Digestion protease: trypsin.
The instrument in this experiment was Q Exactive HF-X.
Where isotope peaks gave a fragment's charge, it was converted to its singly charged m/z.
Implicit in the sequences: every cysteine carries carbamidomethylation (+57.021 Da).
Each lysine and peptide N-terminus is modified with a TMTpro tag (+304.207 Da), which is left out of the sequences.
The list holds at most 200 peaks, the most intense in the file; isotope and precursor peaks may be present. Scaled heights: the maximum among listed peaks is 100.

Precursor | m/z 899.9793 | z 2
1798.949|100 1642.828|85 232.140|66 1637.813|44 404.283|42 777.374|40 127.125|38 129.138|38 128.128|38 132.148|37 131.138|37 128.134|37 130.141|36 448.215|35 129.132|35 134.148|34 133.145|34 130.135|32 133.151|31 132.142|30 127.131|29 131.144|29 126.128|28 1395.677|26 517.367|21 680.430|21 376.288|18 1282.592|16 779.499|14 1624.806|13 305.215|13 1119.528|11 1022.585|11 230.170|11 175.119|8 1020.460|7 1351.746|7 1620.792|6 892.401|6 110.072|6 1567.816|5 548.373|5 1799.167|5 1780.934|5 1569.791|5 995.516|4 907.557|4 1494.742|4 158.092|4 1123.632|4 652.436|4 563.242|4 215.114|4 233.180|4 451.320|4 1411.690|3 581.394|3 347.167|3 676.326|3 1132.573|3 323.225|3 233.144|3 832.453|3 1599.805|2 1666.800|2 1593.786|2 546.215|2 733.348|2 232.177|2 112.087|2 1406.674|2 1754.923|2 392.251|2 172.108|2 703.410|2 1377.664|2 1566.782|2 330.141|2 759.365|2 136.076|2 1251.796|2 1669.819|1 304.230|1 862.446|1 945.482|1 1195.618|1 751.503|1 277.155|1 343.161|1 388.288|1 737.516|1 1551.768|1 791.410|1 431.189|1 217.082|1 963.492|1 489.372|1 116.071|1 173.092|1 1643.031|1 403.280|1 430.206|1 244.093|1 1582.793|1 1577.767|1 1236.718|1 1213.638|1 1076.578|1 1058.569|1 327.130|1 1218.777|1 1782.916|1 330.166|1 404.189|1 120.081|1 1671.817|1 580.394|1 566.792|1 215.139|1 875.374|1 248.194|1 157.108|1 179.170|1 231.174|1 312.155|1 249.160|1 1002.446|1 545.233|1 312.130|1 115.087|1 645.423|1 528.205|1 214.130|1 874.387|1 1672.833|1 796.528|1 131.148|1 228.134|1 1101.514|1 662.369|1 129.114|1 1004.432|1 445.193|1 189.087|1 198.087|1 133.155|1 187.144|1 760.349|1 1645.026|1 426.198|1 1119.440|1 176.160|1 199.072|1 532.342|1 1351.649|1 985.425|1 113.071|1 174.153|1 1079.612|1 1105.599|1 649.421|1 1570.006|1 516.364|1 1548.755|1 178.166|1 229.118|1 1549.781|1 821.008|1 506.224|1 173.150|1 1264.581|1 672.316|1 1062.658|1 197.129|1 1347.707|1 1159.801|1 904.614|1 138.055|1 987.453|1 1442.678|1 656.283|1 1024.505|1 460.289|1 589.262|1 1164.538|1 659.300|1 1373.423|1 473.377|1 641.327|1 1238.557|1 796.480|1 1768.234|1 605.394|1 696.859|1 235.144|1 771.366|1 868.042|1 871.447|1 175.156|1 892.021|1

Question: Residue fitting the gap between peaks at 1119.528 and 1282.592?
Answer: That is a gap of 163.064, so it matches tyrosine (Y) (residue mass 163.063).

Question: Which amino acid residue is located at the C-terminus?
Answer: Arginine, i.e. R.

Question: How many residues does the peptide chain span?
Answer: It has 13 residues.

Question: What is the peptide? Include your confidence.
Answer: {"VLYVQDTLDTDGR": 0.99}

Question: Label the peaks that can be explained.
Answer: imm(R-NH3) at 112.087, tag reporter at 126.128, tag reporter at 127.125, tag reporter at 127.131, tag reporter at 128.128, tag reporter at 128.134, imm(R) at 129.114, tag reporter at 129.132, tag reporter at 129.138, tag reporter at 130.135, tag reporter at 130.141, tag reporter at 131.138, tag reporter at 131.144, tag reporter at 131.148, tag reporter at 132.142, tag reporter at 132.148, tag reporter at 133.145, tag reporter at 133.151, tag reporter at 133.155, tag reporter at 134.148, imm(Y) at 136.076, y1-H2O at 157.108, y1-NH3 at 158.092, y1 at 175.119, int TL-CO at 187.144, int DT-CO at 189.087, int TL-H2O at 197.129, int DT-H2O at 199.072, y2-H2O at 214.130, y2-NH3 at 215.114, int TL at 215.139, int DT at 217.082, int VQ at 228.134, int LD at 229.118, y2 at 232.140, y2 13C at 233.144, int QD at 244.093, int LY-CO at 249.160, int LY at 277.155, whole tag at 305.215, int DTL-H2O at 312.155, y3-NH3 at 330.141, int DTL at 330.166, int VQD at 343.161, y3 at 347.167, a1 at 376.288, b1 at 404.283, y4-H2O at 430.206, y4-NH3 at 431.189, int DTLD at 445.193, y4 at 448.215, a2 at 489.372, int YVQD at 506.224, b2 at 517.367, y5-H2O at 545.233, y5-NH3 at 546.215, y5 at 563.242, a3 at 652.436, y6-NH3 at 659.300, y6 at 676.326, b3 at 680.430, a4 at 751.503, y7-H2O at 759.365, y7-NH3 at 760.349, y7 at 777.374, b4 at 779.499, y8-H2O at 874.387, y8-NH3 at 875.374, y8 at 892.401, b5 at 907.557, y9-H2O at 1002.446, y9 at 1020.460, b6 at 1022.585, y10-H2O at 1101.514, y10 at 1119.528, b7 at 1123.632, b8 at 1236.718, y11-H2O at 1264.581, y11 at 1282.592, b9 at 1351.746, y12-H2O at 1377.664, y12 at 1395.677, b11 at 1567.816, parent at 1798.949

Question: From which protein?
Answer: Prolyl endopeptidase (PREP, A0A9F2NVU7), residues 99 to 111.